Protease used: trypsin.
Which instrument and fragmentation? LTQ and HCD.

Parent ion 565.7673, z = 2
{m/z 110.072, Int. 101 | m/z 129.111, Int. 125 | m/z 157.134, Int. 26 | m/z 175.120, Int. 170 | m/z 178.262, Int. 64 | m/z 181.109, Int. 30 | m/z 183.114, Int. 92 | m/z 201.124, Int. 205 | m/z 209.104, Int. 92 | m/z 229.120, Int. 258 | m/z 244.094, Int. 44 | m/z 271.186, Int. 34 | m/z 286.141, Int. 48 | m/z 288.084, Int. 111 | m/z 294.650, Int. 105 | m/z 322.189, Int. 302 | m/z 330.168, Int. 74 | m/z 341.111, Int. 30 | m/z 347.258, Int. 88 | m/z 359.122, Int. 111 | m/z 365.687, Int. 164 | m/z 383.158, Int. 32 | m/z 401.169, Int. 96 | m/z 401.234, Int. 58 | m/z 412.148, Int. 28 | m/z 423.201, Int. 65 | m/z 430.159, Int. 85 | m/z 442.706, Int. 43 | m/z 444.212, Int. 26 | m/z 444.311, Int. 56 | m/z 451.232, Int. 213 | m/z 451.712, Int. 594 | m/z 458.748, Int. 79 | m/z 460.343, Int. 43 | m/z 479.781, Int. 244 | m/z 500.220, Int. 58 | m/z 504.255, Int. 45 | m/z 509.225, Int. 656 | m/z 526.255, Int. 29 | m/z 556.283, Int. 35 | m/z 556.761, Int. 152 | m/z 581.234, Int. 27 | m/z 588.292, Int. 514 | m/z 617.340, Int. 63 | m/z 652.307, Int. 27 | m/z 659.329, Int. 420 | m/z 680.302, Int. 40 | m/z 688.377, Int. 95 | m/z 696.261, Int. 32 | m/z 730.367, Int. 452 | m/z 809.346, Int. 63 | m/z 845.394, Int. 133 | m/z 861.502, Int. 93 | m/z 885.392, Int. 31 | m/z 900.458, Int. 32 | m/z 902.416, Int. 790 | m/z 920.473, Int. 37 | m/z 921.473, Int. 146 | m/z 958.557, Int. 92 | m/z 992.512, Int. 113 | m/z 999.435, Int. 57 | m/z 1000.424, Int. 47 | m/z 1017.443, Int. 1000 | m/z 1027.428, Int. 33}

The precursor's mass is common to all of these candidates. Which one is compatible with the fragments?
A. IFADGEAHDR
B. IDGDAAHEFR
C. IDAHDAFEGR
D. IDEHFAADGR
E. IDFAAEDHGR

B; IDGDAAHEFR. Matched b and y ions: 4 for A, 19 for B, 6 for C, 6 for D and 6 for E.

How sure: 99%
Identified fragments: 175.120 y1 | 322.189 y2 | 451.232 y3 | 588.292 y4 | 659.329 y5 | 330.168 y5²⁺ | 730.367 y6 | 365.687 y6²⁺ | 845.394 y7 | 423.201 y7²⁺ | 902.416 y8 | 451.712 y8²⁺ | 1017.443 y9 | 509.225 y9²⁺ | 229.120 b2 | 286.141 b3 | 401.169 b4 | 680.302 b7 | 809.346 b8 | 885.392 y8-NH3 | 442.706 y8-H2O²⁺ | 999.435 y9-H2O | 1000.424 y9-NH3 | 500.220 y9-H2O²⁺ | 383.158 b4-H2O | 201.124 a2 | 652.307 a7 | 556.761 parent-H2O²⁺ | 181.109 internal-AH-CO | 209.104 internal-AH | 244.094 internal-GDA | 288.084 internal-DGD | 359.122 internal-DGDA | 110.072 H immonium